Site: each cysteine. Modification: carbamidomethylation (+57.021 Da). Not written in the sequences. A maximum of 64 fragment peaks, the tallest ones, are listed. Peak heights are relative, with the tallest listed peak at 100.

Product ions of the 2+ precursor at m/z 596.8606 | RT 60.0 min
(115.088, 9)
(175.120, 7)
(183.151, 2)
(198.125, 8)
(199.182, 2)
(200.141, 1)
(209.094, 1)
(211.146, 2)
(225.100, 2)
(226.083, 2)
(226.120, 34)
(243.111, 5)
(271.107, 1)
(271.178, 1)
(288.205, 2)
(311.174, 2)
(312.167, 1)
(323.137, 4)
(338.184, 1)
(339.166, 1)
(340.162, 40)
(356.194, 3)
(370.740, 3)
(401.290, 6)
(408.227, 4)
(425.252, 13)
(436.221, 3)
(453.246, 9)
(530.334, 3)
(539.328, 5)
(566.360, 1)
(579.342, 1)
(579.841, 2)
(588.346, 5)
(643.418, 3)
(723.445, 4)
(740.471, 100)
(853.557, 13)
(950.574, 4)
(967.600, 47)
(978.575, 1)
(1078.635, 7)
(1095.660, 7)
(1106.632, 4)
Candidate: PQNIPLEIIR
Match probability: 99%
Next best: none
Modified residues: none
Chemical formula: C54H93N15O15
Bond coverage: 9 of 9
Source protein: Thyrotropin-releasing hormone-degrading ectoenzyme (TRHDE, Q9UKU6)
Position in protein: 779-788
Neutral mass: 1191.707 Da
Order not shown by the fragments: none
Fragment ions:
m/z 175.120: y1
m/z 288.205: y2
m/z 401.290: y3
m/z 530.334: y4
m/z 643.418: y5
m/z 740.471: y6
m/z 370.740: y6^2
m/z 853.557: y7
m/z 967.600: y8
m/z 1095.660: y9
m/z 226.120: b2
m/z 340.162: b3
m/z 453.246: b4
m/z 271.178: y2-NH3
m/z 723.445: y6-NH3
m/z 950.574: y8-NH3
m/z 1078.635: y9-NH3
m/z 539.328: y9-H2O^2
m/z 209.094: b2-NH3
m/z 323.137: b3-NH3
m/z 436.221: b4-NH3
m/z 198.125: a2
m/z 312.167: a3
m/z 425.252: a4
m/z 588.346: p-NH3^2
m/z 183.151: internal IP-CO
m/z 211.146: internal IP
m/z 243.111: internal QN
m/z 356.194: internal QNI
m/z 566.360: internal PLEII

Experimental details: The sample was sourced from Homo sapiens. The data were collected using HCD fragmentation.